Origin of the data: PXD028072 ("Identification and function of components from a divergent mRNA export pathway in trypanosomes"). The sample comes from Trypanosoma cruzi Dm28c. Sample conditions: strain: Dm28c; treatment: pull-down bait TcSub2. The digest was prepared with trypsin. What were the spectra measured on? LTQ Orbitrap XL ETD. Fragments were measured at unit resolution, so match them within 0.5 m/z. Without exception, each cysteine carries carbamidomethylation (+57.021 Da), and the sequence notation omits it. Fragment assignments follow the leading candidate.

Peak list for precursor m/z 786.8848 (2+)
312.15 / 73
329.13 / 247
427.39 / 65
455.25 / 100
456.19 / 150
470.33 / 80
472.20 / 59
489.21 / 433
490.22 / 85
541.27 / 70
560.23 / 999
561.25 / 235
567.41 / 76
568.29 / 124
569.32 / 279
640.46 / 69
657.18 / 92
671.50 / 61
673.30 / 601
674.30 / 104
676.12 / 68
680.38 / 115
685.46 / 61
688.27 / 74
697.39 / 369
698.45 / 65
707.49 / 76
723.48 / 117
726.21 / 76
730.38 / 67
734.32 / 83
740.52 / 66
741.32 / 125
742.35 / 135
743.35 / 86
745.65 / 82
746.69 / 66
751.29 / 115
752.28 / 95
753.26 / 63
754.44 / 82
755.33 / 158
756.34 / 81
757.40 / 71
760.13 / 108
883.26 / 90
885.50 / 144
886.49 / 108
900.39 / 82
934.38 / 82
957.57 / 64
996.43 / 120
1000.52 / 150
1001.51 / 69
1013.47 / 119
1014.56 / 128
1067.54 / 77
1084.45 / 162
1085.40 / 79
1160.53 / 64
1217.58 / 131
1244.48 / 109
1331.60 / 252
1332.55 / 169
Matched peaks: 329.13 y3+ | 489.21 y4+ | 560.23 y5+ | 673.30 y6+ | 885.50 y8+ | 1000.52 y9+ | 1160.53 y10+ | 1217.58 y11+ | 1331.60 y12+ | 730.38 y13++ | 688.27 b6+ | 900.39 b8+ | 1013.47 b9+ | 1084.45 b10+ | 1244.48 b11+ | 312.15 y3-NH3+ | 472.20 y4-NH3+ | 996.43 b9-NH3+ | 1067.54 b10-NH3+ | 490.22 y4+ M+1 | 561.25 y5+ M+1 | 674.30 y6+ M+1 | 1001.51 y9+ M+1 | 1085.40 b10+ M+1 | 1332.55 y12+ M+1
Candidates, best first:
#1 LQNGCDVLIACPGR: 0.99
PTMs: only the fixed ones; Formula: C64H109N21O21S2; Monoisotopic mass: 1571.7548 Da; Precursor mass error: +0.1 ppm; Matched intensity: 54%; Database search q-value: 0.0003; Species: Trypanosoma cruzi; Observed mass: 1571.755 Da; Order taken from the database: V7-L8, P12-R14